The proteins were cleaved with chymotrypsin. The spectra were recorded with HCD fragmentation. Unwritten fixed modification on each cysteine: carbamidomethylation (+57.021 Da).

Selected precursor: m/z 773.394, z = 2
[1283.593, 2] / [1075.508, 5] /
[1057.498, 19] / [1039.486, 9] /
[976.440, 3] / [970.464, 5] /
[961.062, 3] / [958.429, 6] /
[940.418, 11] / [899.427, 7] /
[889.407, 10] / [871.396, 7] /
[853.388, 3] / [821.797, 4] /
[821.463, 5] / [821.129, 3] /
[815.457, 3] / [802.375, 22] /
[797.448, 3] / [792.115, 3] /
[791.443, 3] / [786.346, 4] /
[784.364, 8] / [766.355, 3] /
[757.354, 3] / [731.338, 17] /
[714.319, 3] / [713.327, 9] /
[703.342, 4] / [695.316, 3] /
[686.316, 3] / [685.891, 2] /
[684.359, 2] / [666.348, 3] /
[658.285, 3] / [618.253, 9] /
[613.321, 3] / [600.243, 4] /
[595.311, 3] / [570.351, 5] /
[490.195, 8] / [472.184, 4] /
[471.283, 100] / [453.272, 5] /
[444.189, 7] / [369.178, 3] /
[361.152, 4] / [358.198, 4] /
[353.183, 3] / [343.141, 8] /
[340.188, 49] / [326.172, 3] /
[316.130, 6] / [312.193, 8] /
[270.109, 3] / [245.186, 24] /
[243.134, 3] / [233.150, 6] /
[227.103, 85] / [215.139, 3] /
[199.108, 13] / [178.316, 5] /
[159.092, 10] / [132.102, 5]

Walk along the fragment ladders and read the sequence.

A neutral mass of 1544.773 Da follows from the precursor at m/z 773.394 with charge 2+.

y ladder from the C-terminus, baseline water + proton = 19.018:
y1 132.102: +113.084 = L/I
y2 245.186: +113.084 = L/I
y4 471.283: +226.097 = a gap that fits E + P (order open)
y5 570.351: +99.068 = V
y(n) 815.457: +245.106 = a gap of unknown composition
MH+ exceeds the last y ion by 730.32, corresponding to a gap of unknown composition

From a start of one proton (1.007), the b ions read from the N-terminal end:
b(n) 361.152: +360.145 = a gap of unknown composition
b(n) 490.195: +129.043 = E
b(n) 618.253: +128.058 = Q
b(n) 731.338: +113.085 = L/I
b(n) 802.375: +71.037 = A
b(n) 889.407: +87.032 = S
b(n) 976.440: +87.033 = S
b(n) 1075.508: +99.068 = V

Result: {360.145}EQLASSV{226.097}LL, incomplete where a mass is shown. Read L as L or I.

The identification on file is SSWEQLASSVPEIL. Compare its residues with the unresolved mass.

360.145: SSW, 360.143 by calculation
226.097: PE, 226.095 by calculation
Peptide mass: 1544.772 Da (calculated).

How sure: very strong, 99%
Fragment matches:
* 132.102 = y1
* 159.092 = imm W
* 199.108 = int(PE-28)
* 215.139 = int(EI-28)
* 227.103 = int(PE)
* 243.134 = int(EI)
* 245.186 = y2
* 316.130 = int(WE)
* 326.172 = int(VPE)
* 340.188 = int(PEI)
* 343.141 = b3-18
* 361.152 = b3
* 444.189 = int(WEQ)
* 453.272 = y4-18
* 471.283 = y4
* 472.184 = b4-18
* 490.195 = b4
* 570.351 = y5
* 600.243 = b5-18
* 618.253 = b5
* 703.342 = a6
* 713.327 = b6-18
* 731.338 = b6
* 784.364 = b7-18
* 797.448 = y8-18
* 802.375 = b7
* 815.457 = y8
* 871.396 = b8-18
* 889.407 = b8
* 958.429 = b9-18
* 976.440 = b9
* 1057.498 = b10-18
* 1075.508 = b10
* 1283.593 = b12-18